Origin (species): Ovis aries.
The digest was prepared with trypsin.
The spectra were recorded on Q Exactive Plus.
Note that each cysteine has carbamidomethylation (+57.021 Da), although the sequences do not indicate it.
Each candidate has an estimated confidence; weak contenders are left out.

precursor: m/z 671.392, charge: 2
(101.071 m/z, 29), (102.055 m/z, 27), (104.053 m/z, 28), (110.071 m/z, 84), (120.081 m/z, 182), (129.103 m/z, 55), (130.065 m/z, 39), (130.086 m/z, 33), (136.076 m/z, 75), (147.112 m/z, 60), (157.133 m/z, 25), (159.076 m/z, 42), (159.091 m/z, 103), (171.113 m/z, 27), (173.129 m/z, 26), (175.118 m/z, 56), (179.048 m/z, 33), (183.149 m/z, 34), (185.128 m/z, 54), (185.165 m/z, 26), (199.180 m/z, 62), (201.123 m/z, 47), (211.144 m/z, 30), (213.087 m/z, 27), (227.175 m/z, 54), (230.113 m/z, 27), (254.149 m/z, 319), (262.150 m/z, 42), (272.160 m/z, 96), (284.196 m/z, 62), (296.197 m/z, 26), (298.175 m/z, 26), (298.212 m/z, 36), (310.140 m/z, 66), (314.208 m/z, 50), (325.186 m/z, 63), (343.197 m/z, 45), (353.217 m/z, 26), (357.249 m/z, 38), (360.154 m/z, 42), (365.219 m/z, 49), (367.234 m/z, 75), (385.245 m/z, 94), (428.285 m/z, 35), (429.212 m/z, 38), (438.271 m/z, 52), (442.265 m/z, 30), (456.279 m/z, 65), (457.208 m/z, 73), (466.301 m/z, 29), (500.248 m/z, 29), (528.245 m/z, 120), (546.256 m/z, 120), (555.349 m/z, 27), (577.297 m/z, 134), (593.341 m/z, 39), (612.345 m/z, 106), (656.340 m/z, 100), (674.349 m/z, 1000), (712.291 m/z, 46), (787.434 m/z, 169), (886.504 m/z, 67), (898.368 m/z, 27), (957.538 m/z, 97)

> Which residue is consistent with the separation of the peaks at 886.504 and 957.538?
Taking the difference yields 71.034, in agreement with alanine (A), residue mass 71.037.

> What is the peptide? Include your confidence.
{"ASLLAVLPPDFAK": "99%"}

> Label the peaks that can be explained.
147.112 -> y1 | 365.219 -> y3 | 577.297 -> y5 | 674.349 -> y6 | 787.434 -> y7 | 886.504 -> y8 | 957.538 -> y9 | 159.076 -> b2 | 272.160 -> b3 | 385.245 -> b4 | 456.279 -> b5 | 555.349 -> b6 | 129.103 -> y1-H2O | 130.086 -> y1-NH3 | 201.123 -> y2-NH3 | 656.340 -> y6-H2O | 254.149 -> b3-H2O | 367.234 -> b4-H2O | 438.271 -> b5-H2O | 357.249 -> a4 | 428.285 -> a5 | 157.133 -> internal-LA-CO | 171.113 -> internal-AV | 183.149 -> internal-LP-CO | 185.128 -> internal-LA | 199.180 -> internal-LL-CO | 211.144 -> internal-LP | 213.087 -> internal-PD | 227.175 -> internal-LL | 284.196 -> internal-LAV | 296.197 -> internal-SLL-H2O | 298.212 -> internal-LLA | 310.140 -> internal-PPD | 314.208 -> internal-SLL | 360.154 -> internal-PDF | 457.208 -> internal-PPDF | 528.245 -> internal-PPDFA | 120.081 -> immonium F

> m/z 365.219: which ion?
It is y3 at m/z 365.219: the last 3 residues (FAK), charge 1+.

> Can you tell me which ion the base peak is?
The signal at m/z 674.349 corresponds to y6, namely the last 6 residues (PPDFAK), charge 1+.